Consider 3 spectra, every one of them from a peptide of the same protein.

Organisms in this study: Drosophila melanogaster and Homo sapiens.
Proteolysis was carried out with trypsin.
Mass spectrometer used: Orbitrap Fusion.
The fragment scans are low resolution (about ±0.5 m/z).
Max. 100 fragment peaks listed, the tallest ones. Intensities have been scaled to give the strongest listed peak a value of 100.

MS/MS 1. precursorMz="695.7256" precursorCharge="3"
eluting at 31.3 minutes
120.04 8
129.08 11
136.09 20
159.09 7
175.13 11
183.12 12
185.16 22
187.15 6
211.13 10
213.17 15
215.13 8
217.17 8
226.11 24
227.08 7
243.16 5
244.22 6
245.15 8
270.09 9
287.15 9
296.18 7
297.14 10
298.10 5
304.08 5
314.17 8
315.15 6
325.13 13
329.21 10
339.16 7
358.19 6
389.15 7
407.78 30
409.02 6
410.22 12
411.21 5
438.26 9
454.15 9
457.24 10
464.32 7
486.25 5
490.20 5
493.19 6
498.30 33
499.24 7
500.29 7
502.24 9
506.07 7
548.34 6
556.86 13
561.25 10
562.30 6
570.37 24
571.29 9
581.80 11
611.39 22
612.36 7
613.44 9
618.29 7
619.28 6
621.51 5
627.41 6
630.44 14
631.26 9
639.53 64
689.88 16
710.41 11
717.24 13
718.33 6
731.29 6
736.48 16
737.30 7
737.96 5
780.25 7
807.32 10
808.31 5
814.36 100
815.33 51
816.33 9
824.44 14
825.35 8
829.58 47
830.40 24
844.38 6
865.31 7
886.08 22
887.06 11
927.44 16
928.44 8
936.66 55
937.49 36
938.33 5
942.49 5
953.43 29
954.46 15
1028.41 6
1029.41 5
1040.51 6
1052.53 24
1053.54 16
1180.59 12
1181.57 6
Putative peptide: QWITKPQYLLPFLQPGR
Conf.: 0.99
Explained peaks:
- y7, 814.36
- y7 13C, 815.33
- y14++, 829.58
- y7++, 407.78
- y5, 570.37
- y15++, 886.08
- imm Y, 136.09
- y8 or b15++, 927.44
- precursor-H2O+++, 689.88
- y6, 717.24
- b3-H2O, 410.22
- y1, 175.13
- b2-H2O, 297.14
- y3, 329.21
- y4, 457.24
- a2, 287.15
- y5 13C, 571.29
- imm F, 120.04
- y8++, 464.32
- imm W, 159.09
- y6 13C, 718.33
- y9, 1040.51

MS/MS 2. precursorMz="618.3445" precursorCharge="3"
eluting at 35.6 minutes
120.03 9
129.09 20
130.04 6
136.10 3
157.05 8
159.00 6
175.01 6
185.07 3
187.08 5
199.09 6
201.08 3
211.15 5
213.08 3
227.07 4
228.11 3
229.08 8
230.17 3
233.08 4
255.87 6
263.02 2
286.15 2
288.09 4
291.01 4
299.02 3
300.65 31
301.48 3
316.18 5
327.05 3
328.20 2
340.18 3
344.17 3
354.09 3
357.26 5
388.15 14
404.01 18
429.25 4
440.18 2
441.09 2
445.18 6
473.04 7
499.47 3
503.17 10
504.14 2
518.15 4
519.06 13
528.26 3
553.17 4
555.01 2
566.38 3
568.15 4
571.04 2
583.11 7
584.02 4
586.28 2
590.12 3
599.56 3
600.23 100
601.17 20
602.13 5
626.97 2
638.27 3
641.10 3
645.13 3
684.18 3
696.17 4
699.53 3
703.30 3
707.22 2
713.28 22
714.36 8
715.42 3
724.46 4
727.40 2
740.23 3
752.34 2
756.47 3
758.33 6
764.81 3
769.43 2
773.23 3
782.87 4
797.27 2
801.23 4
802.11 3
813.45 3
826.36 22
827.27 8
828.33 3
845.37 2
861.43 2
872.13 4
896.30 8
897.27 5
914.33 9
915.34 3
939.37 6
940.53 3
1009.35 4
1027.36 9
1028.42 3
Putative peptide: GVVWEETLILLPDNVR
Conf.: 0.99
Explained peaks:
- y5, 600.23
- y5++, 300.65
- y7, 826.36
- y6, 713.28
- a2, 129.09
- y5 13C, 601.17
- y3, 388.15
- y4, 503.17
- b8, 914.33
- b9, 1027.36
- b8-H2O, 896.30
- y7 13C, 827.27
- y6 13C, 714.36
- y1, 175.01
- imm W, 159.00
- y8, 939.37
- b8-H2O 13C, 897.27
- b7, 801.23
- b5-H2O, 553.17
- b8 13C, 915.34
- y8 13C, 940.53
- b9 13C, 1028.42
- y4 13C, 504.14

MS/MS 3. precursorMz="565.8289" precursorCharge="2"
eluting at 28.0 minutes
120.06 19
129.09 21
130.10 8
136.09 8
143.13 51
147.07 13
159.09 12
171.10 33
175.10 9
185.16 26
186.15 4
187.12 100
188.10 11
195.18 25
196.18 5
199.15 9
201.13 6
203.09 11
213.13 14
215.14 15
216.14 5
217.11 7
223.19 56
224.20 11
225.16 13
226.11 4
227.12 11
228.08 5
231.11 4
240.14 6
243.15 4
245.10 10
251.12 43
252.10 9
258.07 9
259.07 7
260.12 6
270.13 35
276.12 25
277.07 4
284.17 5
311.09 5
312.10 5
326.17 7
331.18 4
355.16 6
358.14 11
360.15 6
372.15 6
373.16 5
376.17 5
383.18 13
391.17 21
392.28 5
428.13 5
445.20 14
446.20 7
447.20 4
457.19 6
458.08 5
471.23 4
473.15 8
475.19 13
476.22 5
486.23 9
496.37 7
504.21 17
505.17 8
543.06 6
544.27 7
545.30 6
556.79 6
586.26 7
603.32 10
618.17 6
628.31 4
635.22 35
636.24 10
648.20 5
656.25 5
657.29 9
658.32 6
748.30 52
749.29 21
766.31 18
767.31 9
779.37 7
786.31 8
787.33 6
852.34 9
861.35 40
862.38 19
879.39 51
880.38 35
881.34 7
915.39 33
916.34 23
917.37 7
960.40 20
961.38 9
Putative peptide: GIVILMIDEK
Conf.: 0.99
Explained peaks:
- y6, 748.30
- a2, 143.13
- y7, 861.35
- b3, 270.13
- y5, 635.22
- b2, 171.10
- y2, 276.12
- y1-H2O, 129.09
- y3, 391.17
- y6 13C, 749.29
- y8, 960.40
- y7 13C, 862.38
- y4, 504.21
- y1, 147.07
- b4, 383.18
- y5 13C, 636.24
- y2-H2O, 258.07
- y4-H2O, 486.23
- y8 13C, 961.38
- b5, 496.37
- precursor-H2O++, 556.79
- a4, 355.16
- y3 13C, 392.28

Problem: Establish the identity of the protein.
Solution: RNA helicase (Mtr4, Q9Y134, Drosophila melanogaster).

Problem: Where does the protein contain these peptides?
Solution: GVVWEETLILLPDNVR (275-290), GIVILMIDEK (549-558), QWITKPQYLLPFLQPGR (658-674).

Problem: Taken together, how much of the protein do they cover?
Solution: In residues: 43 of 1055, or 4%.